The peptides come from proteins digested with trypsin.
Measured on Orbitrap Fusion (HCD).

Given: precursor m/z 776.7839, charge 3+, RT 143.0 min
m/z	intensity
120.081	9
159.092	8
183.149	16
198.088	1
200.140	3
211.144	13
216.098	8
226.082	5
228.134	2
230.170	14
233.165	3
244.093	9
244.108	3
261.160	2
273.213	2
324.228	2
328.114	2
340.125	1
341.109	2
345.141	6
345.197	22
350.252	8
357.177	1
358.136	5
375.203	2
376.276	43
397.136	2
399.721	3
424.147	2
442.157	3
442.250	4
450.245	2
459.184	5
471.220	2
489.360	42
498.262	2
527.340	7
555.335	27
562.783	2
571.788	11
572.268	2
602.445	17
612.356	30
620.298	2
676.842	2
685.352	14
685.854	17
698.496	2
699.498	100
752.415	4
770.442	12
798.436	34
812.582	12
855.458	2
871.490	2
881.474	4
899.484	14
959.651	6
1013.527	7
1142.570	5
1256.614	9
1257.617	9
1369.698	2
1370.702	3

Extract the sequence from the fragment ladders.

From precursor m/z 776.7839 and charge 3+, the neutral mass comes to 2327.330 Da.

Starting from water plus a proton (19.018), the y series reads from the C-terminus:
y1 376.276: +357.258 = K(+229.16)
y2 489.360: +113.084 = L/I
y3 602.445: +113.085 = L/I
y4 699.498: +97.053 = P
y5 812.582: +113.084 = L/I
y6 959.651: +147.069 = F
MH+ exceeds the last y ion by 1368.69, corresponding to unidentified residues

The b ions, taken from the N-terminus, build up from a proton (1.007):
b1 345.197: +344.190 = D with the terminal +229.16
b2 442.250: +97.053 = P
b3 555.335: +113.085 = L/I
b4 612.356: +57.021 = G
b5 798.436: +186.080 = W
b6 899.484: +101.048 = T
b7 1013.527: +114.043 = N
b8 1142.570: +129.043 = E
b9 1256.614: +114.044 = N
b10 1369.698: +113.084 = L/I

Calculated mass 2327.329 Da; matched peptide [TMT6plex]-DPIGWTNENLFLPLIK[TMT6plex]. The steps do not tell L from I, so the letters chosen there are not shown by the ladders.

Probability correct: 99%
Identified fragments: 699.50: y4 | 376.28: y1 | 489.36: y2 | 798.44: b5 | 612.36: b4 | 555.34: b3 | 345.20: b1 | 602.45: y3 | 183.15: internal-PI-CO | 899.48: b6 | 230.17: cleaved tag | 211.14: internal-PI | 812.58: y5 | 770.44: a5 | 244.09: internal-NE | 1257.62: b9 13C | 1256.61: b9 | 120.08: imm. F | 216.10: internal-TN | 350.25: y4 2+ | 159.09: imm. W | 527.34: a3 | 1013.53: b7 | 959.65: y6 | 345.14: internal-TNE | 226.08: internal-NE-H2O | 1142.57: b8 | 358.14: internal-NEN | 459.18: internal-TNEN | 442.25: b2 | 881.47: b6-H2O | 233.17: internal-LF-CO | 244.11: internal-GW | 1370.70: b10 13C | 200.14: internal-NL-CO | 324.23: internal-LPL | 228.13: internal-NL | 1369.70: b10 | 471.22: internal-NENL | 261.16: internal-LF | 871.49: a6 | 375.20: internal-NLF | 357.18: internal-ENL | 198.09: internal-TN-H2O | 340.13: internal-NEN-H2O